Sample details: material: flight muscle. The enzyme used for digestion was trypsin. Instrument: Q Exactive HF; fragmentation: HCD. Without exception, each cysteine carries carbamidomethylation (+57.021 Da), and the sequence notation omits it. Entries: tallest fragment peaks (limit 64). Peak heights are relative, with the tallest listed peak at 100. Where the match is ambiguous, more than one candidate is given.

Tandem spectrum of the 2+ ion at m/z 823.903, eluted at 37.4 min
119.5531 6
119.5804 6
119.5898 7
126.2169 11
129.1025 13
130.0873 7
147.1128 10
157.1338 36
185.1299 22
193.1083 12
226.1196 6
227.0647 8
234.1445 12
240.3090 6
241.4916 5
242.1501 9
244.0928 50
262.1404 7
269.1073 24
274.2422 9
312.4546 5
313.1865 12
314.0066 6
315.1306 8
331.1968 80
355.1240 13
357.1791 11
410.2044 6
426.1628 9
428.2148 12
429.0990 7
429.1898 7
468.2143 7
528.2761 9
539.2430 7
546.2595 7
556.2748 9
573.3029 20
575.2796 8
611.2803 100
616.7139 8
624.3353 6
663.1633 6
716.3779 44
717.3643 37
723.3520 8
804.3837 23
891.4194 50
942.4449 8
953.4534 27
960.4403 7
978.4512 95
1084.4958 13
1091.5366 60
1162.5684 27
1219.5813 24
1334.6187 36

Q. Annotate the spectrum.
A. y1+ +K 147.11 | y2+ +S 234.14 | y3+ +P 331.20 | y6+ +GGQ 573.30 | y8+ +GS 717.36 | y9+ +S 804.38 | y10+ +S 891.42 | y11+ +S 978.45 | y12+ +L 1091.54 | y13+ +A 1162.57 | y14+ +G 1219.58 | y15+ +D 1334.62 | b2+ +AL 185.13 | b3+ +Q 313.19 | b4+ +D 428.21 | b6+ +GA 556.27 | y1-H2O+ 129.10 | y1-NH3+ 130.09 | y11-H2O+ 960.44 | b4-H2O+ 410.20 | b5-NH3+ 468.21 | b6-NH3+ 539.24 | a2+ 157.13 | a6+ 528.28 | internal QP 226.12 | internal LQ 242.15 | internal QD 244.09 | internal LQD 357.18

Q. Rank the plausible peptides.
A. ALQDGALSSSGSGGQPSK, probability 99%

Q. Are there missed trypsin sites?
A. There are none.

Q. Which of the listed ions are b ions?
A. b2, b3, b4 and b6.

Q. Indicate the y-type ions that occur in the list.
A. y1, y2, y3, y6, y8, y9, y10, y11, y12, y13, y14 and y15.